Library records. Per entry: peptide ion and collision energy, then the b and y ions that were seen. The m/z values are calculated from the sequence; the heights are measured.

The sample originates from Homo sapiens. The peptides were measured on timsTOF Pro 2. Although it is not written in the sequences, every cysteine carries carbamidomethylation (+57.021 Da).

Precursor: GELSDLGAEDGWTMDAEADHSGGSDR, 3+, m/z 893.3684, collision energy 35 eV
300.155 622 b3
358.160 673 y7(2+)
377.178 449 y3
387.187 347 b4
491.221 469 y5
502.214 673 b5
515.713 449 y10(2+)
578.253 122 y6
608.745 540 y12(2+)
615.298 866 b6
672.320 326 b7
674.265 377 y13(2+)
715.312 469 y7
724.789 377 y14(2+)
743.357 928 b8
817.829 438 y15(2+)
830.339 418 y8
846.339 652 y16(2+)
872.400 408 b9
901.376 112 y9
903.853 999 y17(2+)
968.374 479 y18(2+)
987.427 122 b10
1003.893 387 y19(2+)
1030.418 550 y10
1032.403 846 y20(2+)
1088.945 408 y21(2+)
1094.442 428 b21(2+)
1101.456 133 y11
1146.459 214 y22(2+)
1151.464 265 b23(2+)
1189.975 275 y23(2+)
1448.571 347 y14

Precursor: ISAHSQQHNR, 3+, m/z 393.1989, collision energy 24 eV
289.162 55 y2
385.189 344 y6(2+)
409.219 382 b4
426.221 218 y3
445.217 311 b8(2+)
453.718 999 y7(2+)
489.237 459 y8(2+)
532.753 699 y9(2+)
554.279 262 y4
624.310 136 b6
682.338 344 y5
752.369 60 b7
769.370 546 y6
906.429 115 y7

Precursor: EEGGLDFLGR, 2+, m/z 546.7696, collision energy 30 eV
232.140 210 y2
259.092 160 b2
316.114 76 b3
345.224 198 y3
373.135 271 b4
486.219 233 b5
492.293 682 y4
601.246 92 b6
607.320 999 y5
720.404 95 y6
777.425 275 y7
834.447 500 y8
963.489 84 y9

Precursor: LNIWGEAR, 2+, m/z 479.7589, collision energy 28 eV
228.134 538 b2
246.156 476 y2
341.218 338 b3
375.199 169 y3
432.220 753 y4
527.298 353 b4
618.299 999 y5
731.383 730 y6
845.426 553 y7

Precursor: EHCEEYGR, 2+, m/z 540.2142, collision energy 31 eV
232.140 57 y2
267.109 375 b2
395.204 175 y3
427.139 176 b3
524.246 189 y4
556.182 32 b4
653.289 356 y5
685.225 32 b5
813.320 999 y6
848.288 26 b6
905.309 14 b7
950.378 9 y7

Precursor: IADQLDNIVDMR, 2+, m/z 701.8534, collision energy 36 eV
306.159 542 y2
421.186 372 y3
520.255 762 y4
541.298 999 b5
633.339 643 y5
656.325 406 b6
747.382 356 y6
770.368 406 b7
862.409 491 y7
883.452 898 b8
975.493 593 y8
1103.551 390 y9
1218.578 220 y10